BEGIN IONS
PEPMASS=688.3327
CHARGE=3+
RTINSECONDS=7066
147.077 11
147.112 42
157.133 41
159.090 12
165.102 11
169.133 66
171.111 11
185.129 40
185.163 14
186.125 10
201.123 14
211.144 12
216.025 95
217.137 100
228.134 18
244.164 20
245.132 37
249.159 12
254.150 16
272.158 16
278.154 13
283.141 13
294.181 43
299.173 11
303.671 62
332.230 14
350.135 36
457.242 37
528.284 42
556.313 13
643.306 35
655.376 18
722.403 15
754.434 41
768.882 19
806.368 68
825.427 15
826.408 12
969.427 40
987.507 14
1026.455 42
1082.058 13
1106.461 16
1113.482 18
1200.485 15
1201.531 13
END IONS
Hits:
1. IMLGTFSLSSGYYDAYFK	secure
Mods: none | Chemical formula: C98H139N19O28S | Explained intensity: 45% | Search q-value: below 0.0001 | Protein match: Glutamyl-tRNA(Gln) amidotransferase subunit A (gatA, Q8DSG5) | Position in protein: 357-374 | Order taken from the database: I1-M2, L3-S9
Assignments: 147.112 (y1), 217.137 (a2), 245.132 (b2), 254.150 (internal-LGT-H2O), 272.158 (internal-LGT), 294.181 (y2), 350.135 (internal-YDA), 457.242 (y3), 528.284 (y4), 643.306 (y5), 806.368 (y6), 969.427 (y7), 1026.455 (y8), 1113.482 (y9)

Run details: Sampled organism(s): Streptococcus mutans serotype C. Sample conditions: material: cytoplasmic membrane; medium: Terleckyj defined medium; genotype: wild type. Protease used: trypsin. MS used: Q Exactive HF.